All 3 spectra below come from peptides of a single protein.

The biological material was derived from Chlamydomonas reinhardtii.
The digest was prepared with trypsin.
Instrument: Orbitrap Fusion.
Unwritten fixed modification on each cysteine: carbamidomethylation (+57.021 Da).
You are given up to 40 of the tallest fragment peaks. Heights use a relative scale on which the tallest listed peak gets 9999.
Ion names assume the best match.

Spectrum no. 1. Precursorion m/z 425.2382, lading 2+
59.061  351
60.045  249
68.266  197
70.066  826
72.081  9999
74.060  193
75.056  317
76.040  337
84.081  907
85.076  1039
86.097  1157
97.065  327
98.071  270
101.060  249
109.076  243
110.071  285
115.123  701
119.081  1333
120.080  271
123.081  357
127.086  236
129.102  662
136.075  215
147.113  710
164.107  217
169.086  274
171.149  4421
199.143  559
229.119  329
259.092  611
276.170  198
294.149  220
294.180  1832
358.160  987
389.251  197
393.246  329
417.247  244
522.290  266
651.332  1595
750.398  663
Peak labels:
y1: 147.11
y2: 294.18
y3: 393.25
y4: 522.29
y5: 651.33
y6: 750.40
b2: 199.14
y1-H2O: 129.10
y2-H2O: 276.17
a2: 171.15
int VE: 229.12
int EE: 259.09
int VEE: 358.16
immonium V: 72.08
immonium K-NH3: 84.08
immonium F: 120.08
Suggested sequence: VVEEVFK
Match confidence: firm
Other possibilities: none found

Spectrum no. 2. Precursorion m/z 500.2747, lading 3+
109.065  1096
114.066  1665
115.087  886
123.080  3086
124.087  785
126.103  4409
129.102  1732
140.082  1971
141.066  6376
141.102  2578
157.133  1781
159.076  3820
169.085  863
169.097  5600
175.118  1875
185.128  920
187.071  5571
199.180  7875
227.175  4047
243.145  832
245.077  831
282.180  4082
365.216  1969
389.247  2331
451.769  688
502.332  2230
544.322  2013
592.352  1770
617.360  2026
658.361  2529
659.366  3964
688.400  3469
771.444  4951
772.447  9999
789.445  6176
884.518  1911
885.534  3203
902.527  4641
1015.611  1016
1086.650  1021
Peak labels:
y3: 389.25
y4: 502.33
y5: 617.36
y6: 688.40
y7: 789.45
y8: 902.53
y8^2: 451.77
y9: 1015.61
y10: 1086.65
y11^2: 592.35
b2: 187.07
y1-H2O: 129.10
y8-H2O: 884.52
a2: 159.08
int PAL: 282.18
Suggested sequence: ADEPALLTADINKK
Match confidence: firm
Other possibilities: none found

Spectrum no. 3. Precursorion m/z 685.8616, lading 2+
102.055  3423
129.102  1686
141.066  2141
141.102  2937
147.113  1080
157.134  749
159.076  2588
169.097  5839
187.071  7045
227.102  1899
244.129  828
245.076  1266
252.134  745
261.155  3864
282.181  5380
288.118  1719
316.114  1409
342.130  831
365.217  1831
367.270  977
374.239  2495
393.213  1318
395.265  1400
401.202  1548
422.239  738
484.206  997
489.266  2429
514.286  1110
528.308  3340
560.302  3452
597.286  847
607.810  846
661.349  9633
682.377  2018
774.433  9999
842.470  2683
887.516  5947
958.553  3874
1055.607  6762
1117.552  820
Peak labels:
y1: 147.11
y2: 261.16
y3: 374.24
y4: 489.27
y5: 560.30
y6: 661.35
y7: 774.43
y8: 887.52
y9: 958.55
y10: 1055.61
y10^2: 528.31
b2: 187.07
b3: 316.11
b5: 484.21
b6: 597.29
y1-H2O: 129.10
y2-NH3: 244.13
a2: 159.08
a3: 288.12
int PA-CO: 141.10
int PA: 169.10
int EP: 227.10
int DE: 245.08
int PAL: 282.18
int DEP: 342.13
int PALL: 395.27
int LTAD: 401.20
immonium E: 102.06
Suggested sequence: ADEPALLTADINK
Match confidence: firm
Other possibilities: none found

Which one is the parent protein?
Uncharacterized protein (CHLRE_16g677000v5, A0A2K3CVB0).

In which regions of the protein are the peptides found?
VVEEVFK (324-330), ADEPALLTADINK (699-711), ADEPALLTADINKK (699-712).

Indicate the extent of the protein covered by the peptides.
Residues covered: 21; residues in the protein: 774; coverage: 3%.